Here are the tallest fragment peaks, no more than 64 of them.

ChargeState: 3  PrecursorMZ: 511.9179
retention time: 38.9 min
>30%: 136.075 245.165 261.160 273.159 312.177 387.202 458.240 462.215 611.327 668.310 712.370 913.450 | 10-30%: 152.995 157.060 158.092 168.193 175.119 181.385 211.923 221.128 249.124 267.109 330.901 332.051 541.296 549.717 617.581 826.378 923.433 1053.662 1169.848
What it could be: {"[Delta:H(2)C(2)]-FVNAYNSTAVEHR": "90%"}
Modifications: an acetaldehyde adduct on the N-terminus
Theoretical neutral mass: 1532.7372 Da
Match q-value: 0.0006
From protein: SusC-like TonB-dependent receptor (Fjoh_1560, A5FJN2)
Location: 576-588
Order taken from the database: F1-V2, N6-S7, A9-E11
Ion assignments:
175.12  y1
312.18  y2
611.33  y5
712.37  y6
913.45  y8
273.16  b2
387.20  b3
458.24  b4
923.43  b8
158.09  y1-NH3
245.17  a2
267.11  EH internal
136.08  imm Y

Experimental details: The origin of the sample is Flavobacterium johnsoniae UW101. The sample: strain: UW101; extract: SDS-PAGE gel bands, trypsin digest. Proteolysis was carried out with trypsin. The mass spectrometer used for acquisition was Orbitrap Fusion Lumos.